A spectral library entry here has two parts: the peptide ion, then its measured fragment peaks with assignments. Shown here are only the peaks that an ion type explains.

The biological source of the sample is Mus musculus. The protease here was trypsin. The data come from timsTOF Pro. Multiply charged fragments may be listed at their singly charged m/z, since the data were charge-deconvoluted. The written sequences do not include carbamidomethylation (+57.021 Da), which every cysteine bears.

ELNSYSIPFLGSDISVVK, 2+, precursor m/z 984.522
<pre>
1) 215.138 : 1 a2
2) 243.131 : 1 b2
3) 315.163 : 1 LNS internal
4) 339.162 : 5 b3-H2O
5) 357.173 : 5 b3
6) 358.209 : 2 IPF internal
7) 365.142 : 3 NSY internal
8) 426.195 : 12 b4-H2O
9) 432.278 : 5 y4
10) 444.205 : 7 b4
11) 452.175 : 2 NSYS internal
12) 545.362 : 6 y5
13) 589.259 : 12 b5-H2O
14) 617.290 : 8 PFLGSD internal
15) 660.391 : 3 y6
16) 676.288 : 27 b6-H2O
17) 694.301 : 12 b6
18) 747.423 : 4 y7
19) 789.371 : 11 b7-H2O
20) 804.443 : 20 y8
21) 807.385 : 5 b7
22) 904.443 : 1 b8
23) 917.527 : 12 y9
24) 1064.595 : 6 y10
25) 1143.637 : 4 y11-H2O
26) 1161.649 : 100 y11
27) 1274.732 : 10 y12
28) 1361.768 : 13 y13
29) 1524.828 : 3 y14
</pre>
Reliability: very high, 99%

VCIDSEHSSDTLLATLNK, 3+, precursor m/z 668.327
<pre>
1) 232.109 : 5 a2
2) 260.102 : 12 b2
3) 261.154 : 11 y2
4) 330.164 : 3 DTL internal
5) 374.236 : 13 y3
6) 441.168 : 7 SEHS internal
7) 458.259 : 4 y4-NH3
8) 469.166 : 10 DSEH internal
9) 475.284 : 31 y4
10) 529.294 : 3 y5-NH3
11) 546.322 : 51 y5
12) 659.405 : 46 y6
13) 772.490 : 15 y7
14) 928.367 : 6 b8
15) 988.562 : 10 y9
16) 1075.600 : 18 y10
17) 1130.437 : 5 b10
18) 1162.627 : 20 y11
19) 1213.481 : 6 b11-H2O
20) 1231.489 : 16 b11
21) 1281.669 : 10 y12-H2O
22) 1299.685 : 30 y12
23) 1316.576 : 7 a12
24) 1344.579 : 3 b12
25) 1410.716 : 4 y13-H2O
26) 1428.725 : 5 y13
27) 1515.764 : 29 y14
28) 1612.772 : 17 y15-H2O
29) 1630.786 : 65 y15
30) 1725.859 : 24 y16-H2O
31) 1743.872 : 100 y16
32) 1885.897 : 3 y17-H2O
33) 1903.902 : 90 y17
</pre>
Reliability: very high, 99%